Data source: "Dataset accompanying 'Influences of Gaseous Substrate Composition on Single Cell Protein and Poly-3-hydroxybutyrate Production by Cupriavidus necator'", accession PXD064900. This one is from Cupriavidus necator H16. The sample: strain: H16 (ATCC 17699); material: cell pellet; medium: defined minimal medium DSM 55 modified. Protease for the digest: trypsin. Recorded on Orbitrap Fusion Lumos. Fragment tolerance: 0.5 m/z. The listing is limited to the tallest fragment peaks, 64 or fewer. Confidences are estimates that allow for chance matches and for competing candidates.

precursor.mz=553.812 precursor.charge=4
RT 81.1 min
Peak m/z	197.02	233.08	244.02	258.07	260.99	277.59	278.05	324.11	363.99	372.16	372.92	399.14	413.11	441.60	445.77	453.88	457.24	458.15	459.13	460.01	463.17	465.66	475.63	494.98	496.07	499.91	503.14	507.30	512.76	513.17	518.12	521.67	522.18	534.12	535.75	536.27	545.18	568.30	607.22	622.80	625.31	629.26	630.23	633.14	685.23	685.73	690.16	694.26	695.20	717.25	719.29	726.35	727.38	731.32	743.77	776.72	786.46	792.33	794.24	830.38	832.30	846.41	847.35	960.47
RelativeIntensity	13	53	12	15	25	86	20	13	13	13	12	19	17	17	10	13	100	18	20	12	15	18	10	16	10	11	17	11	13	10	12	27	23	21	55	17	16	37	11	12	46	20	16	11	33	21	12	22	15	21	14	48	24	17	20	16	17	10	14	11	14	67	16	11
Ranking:
- ENM(+15.99)KKPVVGFIAGVTAPPGKR (prob. 0.99)
Molecular formula: C99H166N28O27S
Theoretical neutral mass: 2211.2198 Da
Intensity explained: 36%
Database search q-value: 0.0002
Order not shown by the fragments: E1-N2, M3-K5, P6-V7, V8-F10, I11-G13, P18-R21
Fragment assignments: {"y(4)": 457.24, "y(5)++": 277.59, "y(6)": 625.31, "y(7)": 726.35, "y(11)++": 534.12, "y(14)++": 685.23, "b(2)": 244.02, "b(5)++": 324.11, "b(13)++": 694.26, "b(14)++": 743.77, "y(5)-H2O": 536.27, "b(5)-H2O": 629.26, "y(12)++ or y(6)-H2O": 607.22, "y(4) isotope": 458.15, "y(7) isotope": 727.38}